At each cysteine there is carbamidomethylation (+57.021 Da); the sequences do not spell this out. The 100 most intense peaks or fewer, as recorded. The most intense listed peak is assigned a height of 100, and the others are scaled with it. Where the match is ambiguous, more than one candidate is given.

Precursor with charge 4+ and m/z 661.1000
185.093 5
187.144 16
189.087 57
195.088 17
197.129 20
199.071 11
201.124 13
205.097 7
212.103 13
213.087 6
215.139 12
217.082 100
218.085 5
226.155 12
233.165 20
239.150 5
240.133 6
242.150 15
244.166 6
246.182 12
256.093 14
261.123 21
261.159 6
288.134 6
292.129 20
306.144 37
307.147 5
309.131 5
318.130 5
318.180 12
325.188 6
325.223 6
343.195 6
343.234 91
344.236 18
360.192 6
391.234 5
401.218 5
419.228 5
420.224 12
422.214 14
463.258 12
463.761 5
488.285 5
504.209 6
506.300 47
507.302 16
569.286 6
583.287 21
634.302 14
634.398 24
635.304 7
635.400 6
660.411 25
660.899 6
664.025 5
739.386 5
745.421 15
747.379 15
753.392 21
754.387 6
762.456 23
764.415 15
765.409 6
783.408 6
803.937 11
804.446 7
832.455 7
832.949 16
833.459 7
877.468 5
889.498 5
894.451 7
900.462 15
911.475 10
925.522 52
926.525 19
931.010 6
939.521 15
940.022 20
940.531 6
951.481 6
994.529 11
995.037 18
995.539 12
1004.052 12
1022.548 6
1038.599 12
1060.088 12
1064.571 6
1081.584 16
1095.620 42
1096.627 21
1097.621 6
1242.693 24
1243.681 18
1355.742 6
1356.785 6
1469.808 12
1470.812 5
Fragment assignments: y2 +VK 246.182 | y3 +P 343.234 | y4 +Y 506.300 | y5 +K 634.398 | y6 +Q 762.456 | y7 +Y 925.522 | y7^2 463.258 | y8 +I 1038.599 | y9 +G 1095.620 | y10 +F 1242.693 | y12 +NL 1469.808 | y13^2 +H 803.937 | y14^2 +G 832.455 | y16^2 +TL 939.521 | y18^2 +LQ 1060.088 | b2 +TD 217.082 | b3 +T 318.130 | y3-18 325.223 | y4-18 488.285 | y6-17 745.421 | y16-17^2 931.010 | y17-18^2 994.529 | y17-17^2 995.037 | b2-18 199.071 | b5-18 504.209 | b12-18^2 634.302 | a2 189.087 | internal TL-28 187.144 | internal GH 195.088 | internal PV 197.129 | internal GF 205.097 | internal TL 215.139 | internal FL-28 233.165 | internal LQ 242.150 | internal YP 261.123 | internal FL 261.159 | internal TGF-18 288.134 | internal YQ 292.129 | internal TGF 306.144 | internal GHN 309.131 | internal GFL 318.180 | internal YPV 360.192 | internal TGFL 419.228 | internal YQK 420.224 | internal LGHN 422.214 | internal YQKY 583.287 | b2 iso1 218.085 | internal TGF iso1 307.147 | y3 iso1 344.236 | y7^2 iso1 463.761 | y4 iso1 507.302 | y5 iso1 635.400 | y13^2 iso1 804.446 | y14^2 iso1 832.949 | y7 iso1 926.525 | y16^2 iso1 940.022 | y16^2 iso2 940.531 | y17-17^2 iso1 995.539 | y9 iso1 1096.627 | y12 iso1 1470.812
Assignment: TDTGFLQTLGHNLFGIYQKYPVK with an M+1 precursor - medium; else TDTGFLQ[Deamidated]TLGHNLFGIYQKYPVK - very low
Neutral mass: 2640.371 Da (M+1 peak)

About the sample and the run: Sample species: Homo sapiens. Conditions of this sample: material: colon mucosa biopsy (sigmoid); clinical group: ulcerative colitis (non-inflamed tissue); method: nanoLC C18, Q Exactive Plus, positive DDA, label-free. Proteolysis: trypsin. The technique used to fragment the peptides was HCD.